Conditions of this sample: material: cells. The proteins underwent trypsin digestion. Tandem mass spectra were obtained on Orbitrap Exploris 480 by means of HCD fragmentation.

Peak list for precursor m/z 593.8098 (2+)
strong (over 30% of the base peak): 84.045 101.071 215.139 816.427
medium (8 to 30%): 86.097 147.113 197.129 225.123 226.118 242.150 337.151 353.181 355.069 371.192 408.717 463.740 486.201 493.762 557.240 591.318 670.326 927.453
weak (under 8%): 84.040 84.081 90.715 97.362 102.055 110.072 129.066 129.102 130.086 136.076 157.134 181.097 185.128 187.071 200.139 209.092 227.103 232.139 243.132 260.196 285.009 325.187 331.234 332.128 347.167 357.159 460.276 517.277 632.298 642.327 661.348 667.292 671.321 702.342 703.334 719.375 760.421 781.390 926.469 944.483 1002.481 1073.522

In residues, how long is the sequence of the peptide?
10 amino acid residues.

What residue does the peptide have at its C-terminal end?
K, that is, lysine.

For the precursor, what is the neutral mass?
Evaluating 2 × (m/z − 1.00728) gives 1185.605 Da.

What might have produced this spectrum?
- ELQPQMEAIK | 99%

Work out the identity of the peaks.
y1 = 147.113 | y2 = 260.196 | y3 = 331.234 | y4 = 460.276 | y5 = 591.318 | y6 = 719.375 | y7 = 816.427 | y7++ = 408.717 | y8 = 944.483 | b2 = 243.132 | b3 = 371.192 | y1-H2O = 129.102 | y1-NH3 = 130.086 | y6-NH3 = 702.342 | y8-H2O = 926.469 | y8-NH3 = 927.453 | y8-H2O++ = 463.740 | b2-H2O = 225.123 | b3-H2O = 353.181 | a1 = 102.055 | a2 = 215.139 | int. AI-CO = 157.134 | int. AI = 185.128 | int. QP = 226.118 | int. LQ = 242.150 | int. MEA = 332.128 | int. PQM = 357.159 | int. PQME = 486.201 | int. PQMEA = 557.240 | int. PQMEAI = 670.326 | E-H2O immonium = 84.045 | K-NH3 immonium = 84.081 | L/I immonium = 86.097 | Q immonium = 101.071

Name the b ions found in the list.
b2 and b3.

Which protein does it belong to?
Membrane protein insertase YidC (yidC, A1B0E4), residues 431 to 440.

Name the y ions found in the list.
y1, y2, y3, y4, y5, y6, y7 and y8.